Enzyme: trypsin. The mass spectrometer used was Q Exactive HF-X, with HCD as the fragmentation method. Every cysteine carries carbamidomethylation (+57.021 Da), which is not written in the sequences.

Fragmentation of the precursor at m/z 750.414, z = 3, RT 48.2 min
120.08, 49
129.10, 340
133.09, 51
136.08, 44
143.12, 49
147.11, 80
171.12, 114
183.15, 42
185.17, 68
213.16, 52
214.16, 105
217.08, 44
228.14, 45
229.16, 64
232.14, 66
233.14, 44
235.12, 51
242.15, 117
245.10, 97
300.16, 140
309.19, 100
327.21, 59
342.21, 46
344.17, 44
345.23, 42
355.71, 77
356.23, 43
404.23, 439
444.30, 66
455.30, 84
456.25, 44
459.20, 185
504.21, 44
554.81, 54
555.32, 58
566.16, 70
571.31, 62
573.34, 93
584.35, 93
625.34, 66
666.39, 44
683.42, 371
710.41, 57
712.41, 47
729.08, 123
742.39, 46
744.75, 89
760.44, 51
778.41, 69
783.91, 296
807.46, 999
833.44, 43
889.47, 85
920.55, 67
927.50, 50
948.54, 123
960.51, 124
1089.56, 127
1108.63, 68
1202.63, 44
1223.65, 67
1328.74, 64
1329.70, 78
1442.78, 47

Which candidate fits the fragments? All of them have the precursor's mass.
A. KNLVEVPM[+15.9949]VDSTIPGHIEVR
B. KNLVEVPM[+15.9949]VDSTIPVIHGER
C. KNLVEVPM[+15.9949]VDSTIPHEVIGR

Select C (KNLVEVPM[+15.9949]VDSTIPHEVIGR). Match counts for b and y ions: 18 for A, 18 for B and 22 for C.

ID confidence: 99%
Annotation:
int IG-CO: 143.12
int IG: 171.12
int LV-CO: 185.17
int LV: 213.16
int NL: 228.14
y2: 232.14
int PH: 235.12
int PM[+15.9949]: 245.10
int NLV: 327.21
b6++: 342.21
int VPM[+15.9949]: 344.17
y3: 345.23
y6++: 355.71
b3: 356.23
y7++: 404.23
y4: 444.30
b4: 455.30
int NLVE: 456.25
int PM[+15.9949]VD: 459.20
y10++: 554.81
y10++ M+1: 555.32
b10++: 571.31
y5: 573.34
b5: 584.35
b6-NH3: 666.39
b6: 683.42
y6: 710.41
precursor-CH4SO+++: 729.08
y14++: 783.91
y7: 807.46
y15++: 833.44
y8: 920.55
b8: 927.50
y10: 1108.63
y11: 1223.65
b12: 1329.70
b13: 1442.78